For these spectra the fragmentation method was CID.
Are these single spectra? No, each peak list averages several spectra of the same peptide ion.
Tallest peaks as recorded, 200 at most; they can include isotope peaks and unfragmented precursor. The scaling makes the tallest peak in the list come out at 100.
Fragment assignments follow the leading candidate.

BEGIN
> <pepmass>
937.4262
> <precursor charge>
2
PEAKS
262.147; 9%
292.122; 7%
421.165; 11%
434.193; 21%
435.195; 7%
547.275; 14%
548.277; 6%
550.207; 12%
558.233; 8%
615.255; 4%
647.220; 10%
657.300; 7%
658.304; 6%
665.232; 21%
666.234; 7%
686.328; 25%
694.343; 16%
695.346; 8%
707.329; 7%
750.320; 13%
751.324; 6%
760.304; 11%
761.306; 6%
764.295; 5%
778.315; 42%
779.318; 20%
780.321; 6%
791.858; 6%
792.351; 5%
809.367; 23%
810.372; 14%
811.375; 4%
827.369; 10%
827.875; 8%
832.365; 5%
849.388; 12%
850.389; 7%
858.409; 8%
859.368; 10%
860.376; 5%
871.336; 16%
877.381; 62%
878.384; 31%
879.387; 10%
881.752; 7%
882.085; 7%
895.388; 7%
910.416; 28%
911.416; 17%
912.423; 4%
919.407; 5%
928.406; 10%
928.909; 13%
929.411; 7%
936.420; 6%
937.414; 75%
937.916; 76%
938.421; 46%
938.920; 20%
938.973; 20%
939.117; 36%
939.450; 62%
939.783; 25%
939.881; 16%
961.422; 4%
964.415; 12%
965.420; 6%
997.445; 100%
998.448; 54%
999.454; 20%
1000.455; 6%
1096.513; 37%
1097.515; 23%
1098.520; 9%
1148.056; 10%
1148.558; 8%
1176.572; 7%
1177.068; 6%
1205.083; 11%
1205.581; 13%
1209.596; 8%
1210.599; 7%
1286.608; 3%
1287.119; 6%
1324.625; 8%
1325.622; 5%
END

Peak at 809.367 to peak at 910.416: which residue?
Subtraction gives 101.049, which matches the residue mass of threonine (T) (101.048).

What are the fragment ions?
262.147	y2 +SR
434.193	y4 +GD
547.275	y5 +L
694.343	y6 +F
809.367	y7 +D
910.416	y8 +T
997.445	y9 +S
1096.513	y10 +V
1209.596	y11 +L
1324.625	y12 +D
791.858	y14++ +EE
827.369	y15++ +A
292.122	b3 +GYA
421.165	b4 +E
550.207	b5 +E
665.232	b6 +D
778.315	b7 +L
877.381	b8 +V
964.415	b9 +S
647.220	b6-H2O
760.304	b7-H2O
859.368	b8-H2O
750.320	a7
849.388	a8
936.420	a9
928.406	prec-H2O++
928.909	prec-NH3++
937.414	prec++
435.195	y4 isotope
548.277	y5 isotope
666.234	b6 isotope
695.346	y6 isotope
751.324	a7 isotope
761.306	b7-H2O isotope
779.318	b7 isotope
780.321	b7 2nd isotope
792.351	y14++ isotope
810.372	y7 isotope
811.375	y7 2nd isotope
827.875	y15++ isotope
850.389	a8 isotope
860.376	b8-H2O isotope
878.384	b8 isotope
879.387	b8 2nd isotope
911.416	y8 isotope
912.423	y8 2nd isotope
929.411	prec-NH3++ isotope
937.916	prec++ isotope
938.421	prec++ 2nd isotope
938.920	prec++ 3rd isotope
965.420	b9 isotope
998.448	y9 isotope
999.454	y9 2nd isotope
1000.455	y9 3rd isotope
1097.515	y10 isotope
1098.520	y10 2nd isotope
1210.599	y11 isotope
1325.622	y12 isotope

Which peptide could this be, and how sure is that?
GYAEEDLVSTDFLGDSR
Conf.: near certain

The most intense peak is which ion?
m/z 997.445 is identified as y9, representing the last 9 residues (STDFLGDSR), charge 1+.

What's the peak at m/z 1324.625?
Peak at m/z 1324.625, assigned y12: the last 12 residues (DLVSTDFLGDSR), charge 1+.